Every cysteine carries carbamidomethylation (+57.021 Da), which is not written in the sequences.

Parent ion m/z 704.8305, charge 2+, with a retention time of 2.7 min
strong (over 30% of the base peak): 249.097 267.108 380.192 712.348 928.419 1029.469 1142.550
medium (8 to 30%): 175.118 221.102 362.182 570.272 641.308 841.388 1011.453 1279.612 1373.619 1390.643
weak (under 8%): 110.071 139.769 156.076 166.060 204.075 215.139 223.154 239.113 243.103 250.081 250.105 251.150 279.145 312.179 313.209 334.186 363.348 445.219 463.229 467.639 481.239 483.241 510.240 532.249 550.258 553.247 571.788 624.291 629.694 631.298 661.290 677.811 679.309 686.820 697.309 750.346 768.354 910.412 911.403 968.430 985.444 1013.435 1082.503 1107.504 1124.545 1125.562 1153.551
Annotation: 175.118 -> y1, 312.179 -> y2, 483.241 -> y4, 570.272 -> y5, 641.308 -> y6, 712.348 -> y7, 841.388 -> y8, 928.419 -> y9, 1029.469 -> y10, 1142.550 -> y11, 1279.612 -> y12, 267.108 -> b2, 380.192 -> b3, 481.239 -> b4, 697.309 -> b6, 768.354 -> b7, 553.247 -> y5-17, 910.412 -> y9-18, 1011.453 -> y10-18, 1124.545 -> y11-18, 631.298 -> y12-18^2+, 249.097 -> b2-18, 362.182 -> b3-18, 463.229 -> b4-18, 550.258 -> b5-18, 679.309 -> b6-18, 750.346 -> b7-18, 239.113 -> a2, 215.139 -> int LT, 223.154 -> int HL-28, 251.150 -> int HL, 110.071 -> imm H
Likeliest peptide: EHLTSEAASGNHR
Confidence: secure
Alternative assignments: none
Formula: C56H89N21O22 | Calculated monoisotopic mass: 1407.6491 Da | Backbone bonds with an ion: 11 of 12 | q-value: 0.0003 | Measured neutral mass: 1407.646 Da

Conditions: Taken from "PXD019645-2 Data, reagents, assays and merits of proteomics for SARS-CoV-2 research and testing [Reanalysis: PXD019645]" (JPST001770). The peptides come from proteins digested with trypsin. The data come from Orbitrap Fusion Lumos.